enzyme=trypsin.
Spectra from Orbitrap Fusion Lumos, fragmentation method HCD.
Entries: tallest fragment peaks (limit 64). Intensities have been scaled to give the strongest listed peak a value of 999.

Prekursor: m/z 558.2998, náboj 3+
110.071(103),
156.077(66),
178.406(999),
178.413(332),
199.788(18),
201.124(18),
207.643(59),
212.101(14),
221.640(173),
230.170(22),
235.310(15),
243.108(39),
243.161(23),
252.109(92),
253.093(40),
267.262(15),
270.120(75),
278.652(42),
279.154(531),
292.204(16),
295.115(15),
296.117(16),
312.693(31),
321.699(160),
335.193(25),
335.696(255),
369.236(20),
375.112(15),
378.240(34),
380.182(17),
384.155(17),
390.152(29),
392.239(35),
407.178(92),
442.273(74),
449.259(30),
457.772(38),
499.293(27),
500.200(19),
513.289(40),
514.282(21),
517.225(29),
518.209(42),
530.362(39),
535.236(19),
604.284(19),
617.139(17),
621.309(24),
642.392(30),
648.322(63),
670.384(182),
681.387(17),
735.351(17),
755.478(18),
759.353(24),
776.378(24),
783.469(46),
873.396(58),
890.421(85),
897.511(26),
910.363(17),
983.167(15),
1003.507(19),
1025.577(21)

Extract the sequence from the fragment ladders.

The precursor m/z of 558.2998 at charge 3+ translates to a neutral mass of 1671.878 Da.

Starting from water plus a proton (19.018), the y series reads from the C-terminus:
y1 156.077: +137.059 = H
y2 270.120: +114.043 = N
y3 407.178: +137.058 = H
y4 535.236: +128.058 = Q
y5 648.322: +113.086 = L/I
y6 776.378: +128.056 = Q
y7 890.421: +114.043 = N
y8 1003.507: +113.086 = L/I
Delta (MH+ - last y): 669.38 = a gap (residues unknown)

Beginning at a proton (1.007), read the b ions from the N-terminus:
b1 442.273: +441.266 = H with the terminal +304.21
b3 670.384: +228.111 = possibly D + L/I, or E + V, or M + P (order not shown)
b4 783.469: +113.085 = L/I
b5 897.511: +114.042 = N
b6 1025.577: +128.066 = Q

These singly charged ions give only part of the sequence: (+304.21)-H(228.111 Da)LNQLQHNH. L = Leu or Ile.

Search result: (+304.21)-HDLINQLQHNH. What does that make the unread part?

DL accounts for the 228.111 gap (calc. 228.111).
Peptide mass: 1671.877 Da (calculated).

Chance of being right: 0.99
Peak annotations:
279.154  b2++
335.696  b3++
670.384  b3
221.640  b1++
110.071  immonium H
407.178  y3
252.109  y2-H2O
890.421  y7
270.120  y2
442.273  b1
156.077  y1
648.322  y5
873.396  y7-NH3
783.469  b4
518.209  y4-NH3
513.289  b6++
253.093  y2-NH3
243.108  internal-NQ
392.239  b4++
642.392  a3
449.259  b5++
390.152  y3-NH3
517.225  y4-H2O
897.511  b5
776.378  y6
759.353  y6-NH3
1025.577  b6
535.236  y4
1003.507  y8
755.478  a4
380.182  y6-NH3++